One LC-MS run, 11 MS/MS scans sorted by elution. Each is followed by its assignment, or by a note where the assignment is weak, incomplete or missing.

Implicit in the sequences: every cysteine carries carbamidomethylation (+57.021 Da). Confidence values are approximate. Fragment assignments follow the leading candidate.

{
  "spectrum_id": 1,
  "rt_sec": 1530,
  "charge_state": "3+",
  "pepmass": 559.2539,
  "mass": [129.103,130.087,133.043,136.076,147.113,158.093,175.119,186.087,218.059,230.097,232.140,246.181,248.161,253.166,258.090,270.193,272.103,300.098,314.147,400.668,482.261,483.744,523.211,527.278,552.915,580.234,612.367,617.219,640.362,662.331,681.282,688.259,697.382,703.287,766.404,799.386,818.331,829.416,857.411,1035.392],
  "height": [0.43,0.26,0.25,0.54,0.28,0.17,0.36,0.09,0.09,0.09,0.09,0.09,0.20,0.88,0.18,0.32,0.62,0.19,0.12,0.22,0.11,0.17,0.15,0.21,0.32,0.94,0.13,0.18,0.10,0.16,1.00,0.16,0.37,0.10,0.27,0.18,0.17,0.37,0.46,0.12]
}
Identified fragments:
133.043 imm(C(cam))
158.093 y1-NH3
175.119 y1
218.059 internal GC
230.097 internal PC-CO
232.140 y2
253.166 b2-NH3
258.090 internal PC
270.193 b2
400.668 y7-H2O(2+)
523.211 y4
527.278 b4
552.915 p-H2O(3+)
580.234 y5
612.367 a5
640.362 b5
681.282 y6
697.382 b6
703.287 y12(2+)
829.416 a7
857.411 b7
1035.392 y9
Peptide call: IRPCIGCHTGCMGR as its M+1 isotope (99%)
PTMs: only the fixed ones | Bond coverage: 10 of 13 | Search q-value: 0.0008 | Neutral mass: 1674.740 Da (M+1 peak)

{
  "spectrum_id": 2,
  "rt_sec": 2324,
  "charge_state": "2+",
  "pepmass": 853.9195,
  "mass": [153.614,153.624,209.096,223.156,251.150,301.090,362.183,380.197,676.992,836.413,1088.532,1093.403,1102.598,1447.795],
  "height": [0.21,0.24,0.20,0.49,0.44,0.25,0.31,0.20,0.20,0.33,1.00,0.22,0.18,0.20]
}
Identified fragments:
223.156 a2
251.150 b2
362.183 b3-H2O
380.197 b3
1088.532 y9
Peptide call: HIETHPDFIQPESR as its M+1 isotope (60%)
Neutral mass: 1705.824 Da (M+1 peak)

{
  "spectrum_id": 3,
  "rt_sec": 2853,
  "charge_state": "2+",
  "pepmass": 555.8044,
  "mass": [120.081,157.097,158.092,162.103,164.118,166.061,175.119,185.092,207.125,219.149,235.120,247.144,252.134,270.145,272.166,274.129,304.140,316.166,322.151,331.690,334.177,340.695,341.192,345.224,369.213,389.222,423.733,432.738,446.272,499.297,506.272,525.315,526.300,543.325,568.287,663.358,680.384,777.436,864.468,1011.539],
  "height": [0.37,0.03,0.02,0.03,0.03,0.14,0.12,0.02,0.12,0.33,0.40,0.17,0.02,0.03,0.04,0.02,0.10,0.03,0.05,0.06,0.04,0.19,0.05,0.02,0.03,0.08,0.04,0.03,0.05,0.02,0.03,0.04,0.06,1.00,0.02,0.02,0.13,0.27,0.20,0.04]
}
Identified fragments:
120.081 imm(F)
157.097 internal SP-CO
158.092 y1-NH3
175.119 y1
185.092 internal SP
207.125 internal PH-CO
219.149 a2
235.120 internal PH
247.144 b2
252.134 internal PTA-H2O
270.145 internal PTA
272.166 y5(2+)
304.140 internal SPH-H2O
316.166 b3-H2O
322.151 internal SPH
331.690 y6-H2O(2+)
334.177 b3
340.695 y6(2+)
345.224 y3
369.213 internal PTAV
389.222 y7(2+)
423.733 y8-H2O(2+)
432.738 y8(2+)
446.272 y4
506.272 y9(2+)
525.315 y5-H2O
526.300 y5-NH3
543.325 y5
568.287 b5
663.358 y6-NH3
680.384 y6
777.436 y7
864.468 y8
1011.539 y9
Peptide call: VFSPHPTAVR (99%)
PTMs: none | Bond coverage: 8 of 9 | Neutral mass: 1109.594 Da

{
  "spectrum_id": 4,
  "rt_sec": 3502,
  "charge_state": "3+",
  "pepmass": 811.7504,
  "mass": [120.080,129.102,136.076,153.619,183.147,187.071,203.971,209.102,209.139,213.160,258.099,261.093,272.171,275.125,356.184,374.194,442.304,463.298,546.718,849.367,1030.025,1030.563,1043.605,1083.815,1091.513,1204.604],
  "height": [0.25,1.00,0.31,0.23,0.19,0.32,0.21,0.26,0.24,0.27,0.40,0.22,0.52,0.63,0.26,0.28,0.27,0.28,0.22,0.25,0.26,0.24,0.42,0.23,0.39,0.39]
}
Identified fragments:
120.080 imm(F)
275.125 b2
356.184 b3-H2O
374.194 b3
1030.025 y18(2+)
1091.513 y9
1204.604 y10
Peptide call: HHVLIVGDNDKIEISHESFSR as its M+1 isotope (60%)
Neutral mass: 2432.229 Da (M+1 peak)

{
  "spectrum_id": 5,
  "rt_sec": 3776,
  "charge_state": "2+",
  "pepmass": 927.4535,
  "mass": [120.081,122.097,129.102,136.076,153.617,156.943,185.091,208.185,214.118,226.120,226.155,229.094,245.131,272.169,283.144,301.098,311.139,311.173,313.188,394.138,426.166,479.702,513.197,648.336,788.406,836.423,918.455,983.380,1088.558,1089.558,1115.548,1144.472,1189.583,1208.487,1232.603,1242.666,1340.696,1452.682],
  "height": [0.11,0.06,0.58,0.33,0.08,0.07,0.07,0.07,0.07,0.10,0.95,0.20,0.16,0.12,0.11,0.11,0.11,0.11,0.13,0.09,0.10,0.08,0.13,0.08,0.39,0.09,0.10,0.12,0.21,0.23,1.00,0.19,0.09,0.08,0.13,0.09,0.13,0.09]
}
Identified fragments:
120.081 imm(F)
136.076 imm(Y)
272.169 y2
283.144 a2
311.139 b2
313.188 internal SPK
426.166 b3
513.197 b4
788.406 y7
1115.548 y10
1340.696 y12
Peptide call: YFDSPKPTEPSFANPR as its M+1 isotope (85%)
PTMs: none | Bond coverage: 6 of 15 | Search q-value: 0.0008 | Neutral mass: 1852.892 Da (M+1 peak)

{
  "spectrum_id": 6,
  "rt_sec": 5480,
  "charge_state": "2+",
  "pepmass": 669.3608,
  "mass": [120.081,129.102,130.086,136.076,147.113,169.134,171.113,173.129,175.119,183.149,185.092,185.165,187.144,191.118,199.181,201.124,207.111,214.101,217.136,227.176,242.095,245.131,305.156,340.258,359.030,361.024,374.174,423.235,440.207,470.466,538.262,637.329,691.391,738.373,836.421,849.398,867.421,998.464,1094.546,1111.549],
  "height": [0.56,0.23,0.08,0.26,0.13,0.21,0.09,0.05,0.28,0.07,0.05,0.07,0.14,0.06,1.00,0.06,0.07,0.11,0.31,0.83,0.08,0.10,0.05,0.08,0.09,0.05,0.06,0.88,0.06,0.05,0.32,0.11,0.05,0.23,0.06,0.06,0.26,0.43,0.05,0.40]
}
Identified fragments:
120.081 imm(F)
173.129 internal TV-CO
175.119 y1
199.181 a2
201.124 internal TV
217.136 internal IM-CO
227.176 b2
245.131 internal IM
340.258 b3
374.174 internal IME
423.235 y3
538.262 y4
637.329 y5
738.373 y6
867.421 y7
998.464 y8
1111.549 y9
Peptide call: LIIMETVN(+0.98)TFR (99%)
PTMs: deamidation on N8 | Bond coverage: 8 of 10 | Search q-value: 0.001 | Neutral mass: 1336.707 Da

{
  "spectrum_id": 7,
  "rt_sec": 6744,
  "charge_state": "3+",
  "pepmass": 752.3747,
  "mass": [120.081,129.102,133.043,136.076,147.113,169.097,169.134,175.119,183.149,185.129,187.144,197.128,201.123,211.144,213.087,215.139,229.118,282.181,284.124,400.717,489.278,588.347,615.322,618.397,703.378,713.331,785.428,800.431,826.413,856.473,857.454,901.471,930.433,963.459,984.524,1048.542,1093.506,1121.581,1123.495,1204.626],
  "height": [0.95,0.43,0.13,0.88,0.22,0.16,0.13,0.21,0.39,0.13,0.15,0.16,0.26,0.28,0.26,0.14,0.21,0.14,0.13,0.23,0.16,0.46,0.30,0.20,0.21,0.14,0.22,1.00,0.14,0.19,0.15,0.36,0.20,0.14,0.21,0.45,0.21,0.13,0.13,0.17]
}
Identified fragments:
120.081 imm(F)
136.076 imm(Y)
175.119 y1
201.123 internal LS
213.087 internal PD
400.717 y7(2+)
489.278 y4
588.347 y5
703.378 y6
800.431 y7
901.471 y8
930.433 b9
1048.542 y9
1093.506 b10
Peptide call: GDDKVNIMGYLFTPDVNLSR as its M+1 isotope (90%)
PTMs: none | Bond coverage: 9 of 19 | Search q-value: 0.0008 | Neutral mass: 2254.102 Da (M+1 peak)

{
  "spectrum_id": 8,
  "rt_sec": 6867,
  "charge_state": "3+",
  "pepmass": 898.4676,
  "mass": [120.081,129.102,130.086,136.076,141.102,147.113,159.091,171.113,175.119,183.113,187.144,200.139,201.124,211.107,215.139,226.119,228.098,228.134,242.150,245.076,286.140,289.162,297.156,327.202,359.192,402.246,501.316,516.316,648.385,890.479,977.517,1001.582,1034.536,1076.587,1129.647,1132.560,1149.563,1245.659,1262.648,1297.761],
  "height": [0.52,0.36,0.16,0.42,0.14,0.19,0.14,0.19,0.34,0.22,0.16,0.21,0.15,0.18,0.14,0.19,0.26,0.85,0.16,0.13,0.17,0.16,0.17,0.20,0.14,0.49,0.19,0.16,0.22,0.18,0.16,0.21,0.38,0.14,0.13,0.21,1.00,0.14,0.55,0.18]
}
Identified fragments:
120.081 imm(F)
175.119 y1
183.113 internal VT-H2O
187.144 internal LT-CO
200.139 a2
201.124 internal VT
211.107 b2-NH3
215.139 internal LT
228.134 b2
286.140 internal LN(+0.98)G
289.162 y2
327.202 b3
359.192 internal TISG
402.246 y3
501.316 y4
648.385 y5
890.479 y7
977.517 y8
1034.536 y9
1149.563 y10
1262.648 y11
Peptide call: LNVTDDSLTISGTLLN(+0.98)GSNQFVLNR as its M+1 isotope (90%)
PTMs: deamidation on N16 | Bond coverage: 12 of 24 | Neutral mass: 2692.381 Da (M+1 peak)

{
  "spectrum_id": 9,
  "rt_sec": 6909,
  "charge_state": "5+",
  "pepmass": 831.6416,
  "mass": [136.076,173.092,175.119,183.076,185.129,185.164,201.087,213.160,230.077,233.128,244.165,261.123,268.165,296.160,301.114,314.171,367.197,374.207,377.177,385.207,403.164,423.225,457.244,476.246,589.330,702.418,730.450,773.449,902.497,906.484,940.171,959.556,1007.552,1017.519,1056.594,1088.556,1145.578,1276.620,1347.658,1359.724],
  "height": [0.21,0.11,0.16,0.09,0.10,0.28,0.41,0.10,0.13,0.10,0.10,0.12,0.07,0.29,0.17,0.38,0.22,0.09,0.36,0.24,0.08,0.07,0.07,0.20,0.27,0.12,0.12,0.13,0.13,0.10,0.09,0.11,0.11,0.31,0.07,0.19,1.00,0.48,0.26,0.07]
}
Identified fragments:
136.076 imm(Y)
175.119 y1
185.164 a2
213.160 b2
906.484 y25(3+)
940.171 y26(3+)
1056.594 y20(2+)
Peptide call: IVNDAAPYLTYITPFSHHVTAEGGLTPLRDETIISLAR as its M+2 isotope (55%)
Neutral mass: 4153.172 Da (M+2 peak)

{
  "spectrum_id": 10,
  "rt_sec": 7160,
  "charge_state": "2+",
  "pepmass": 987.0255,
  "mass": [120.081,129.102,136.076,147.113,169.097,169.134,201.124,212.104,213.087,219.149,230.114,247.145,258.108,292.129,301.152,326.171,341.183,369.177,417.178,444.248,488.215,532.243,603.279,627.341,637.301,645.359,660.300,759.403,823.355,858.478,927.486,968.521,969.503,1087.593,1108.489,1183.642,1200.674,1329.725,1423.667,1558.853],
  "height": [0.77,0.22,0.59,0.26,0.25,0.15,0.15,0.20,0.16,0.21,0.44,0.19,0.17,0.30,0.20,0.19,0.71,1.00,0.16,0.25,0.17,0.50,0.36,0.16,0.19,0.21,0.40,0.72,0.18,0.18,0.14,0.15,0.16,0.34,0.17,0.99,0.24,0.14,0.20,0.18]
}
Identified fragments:
129.102 y1-H2O
147.113 y1
212.104 b2-H2O
213.087 b2-NH3
230.114 b2
258.108 internal GAE
301.152 b3
627.341 y7-H2O
645.359 y7
968.521 b9-H2O
969.503 b9-NH3
1087.593 y11
1183.642 y12-NH3
1200.674 y12
1329.725 y13
1558.853 y15
Peptide call: QTAITQEITEIVGGAEALK as its M+1 isotope (60%) or QTAITQ(+0.98)EITEIVGGAEALK (25%)
A deamidated peptide is hard to tell from a heavier isotope of the unmodified one.
Neutral mass: 1972.036 Da (M+1 peak)

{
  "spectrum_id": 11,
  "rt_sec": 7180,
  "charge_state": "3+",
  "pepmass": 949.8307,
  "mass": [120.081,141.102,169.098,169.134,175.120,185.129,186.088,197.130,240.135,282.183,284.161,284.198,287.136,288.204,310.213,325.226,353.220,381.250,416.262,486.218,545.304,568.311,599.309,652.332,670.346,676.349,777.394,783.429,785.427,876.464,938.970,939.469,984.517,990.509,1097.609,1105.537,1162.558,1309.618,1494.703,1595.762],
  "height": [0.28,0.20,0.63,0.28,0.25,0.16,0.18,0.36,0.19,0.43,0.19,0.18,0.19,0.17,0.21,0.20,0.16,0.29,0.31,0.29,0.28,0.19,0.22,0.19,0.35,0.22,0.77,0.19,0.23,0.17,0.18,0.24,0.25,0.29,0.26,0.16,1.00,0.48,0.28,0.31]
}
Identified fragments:
120.081 imm(F)
169.134 internal PV-CO
175.120 y1
185.129 internal IA
186.088 internal GQ
197.130 internal PV
284.161 internal SPV
284.198 internal VIA
287.136 internal TGQ
288.204 y2
310.213 internal PVI
381.250 internal PVIA
416.262 y3
486.218 b5
545.304 y4
599.309 b6
652.332 b7-H2O
670.346 b7
676.349 y5
777.394 y6
783.429 b8
876.464 y7
990.509 y8
1105.537 y9
1162.558 y10
1309.618 y11
1494.703 y13
1595.762 y14
Peptide call: SDSPVIAIVAP(+15.99)AITGQFGDNVTMEQLR as its M+2 isotope (90%)
PTMs: oxidation on P11 | Bond coverage: 17 of 26 | Neutral mass: 2846.470 Da (M+2 peak)

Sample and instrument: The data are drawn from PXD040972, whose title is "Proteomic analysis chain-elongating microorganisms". Cell pellets lysed by bead beating in TEAB/NaDOC/B-PER, TCA precipitation, reduction, alkylation, trypsin digestion, HLB SPE; nanoLC C18 (EASY-nLC 1200) with Q Exactive Plus Orbitrap, DDA top 10, label-free quantification. Sample conditions: organism: Clostridium kluyveri-dominated enrichment culture; material: cell pellet; medium: mineral medium. Peptides were generated by digestion with trypsin. Acquired with HCD fragmentation.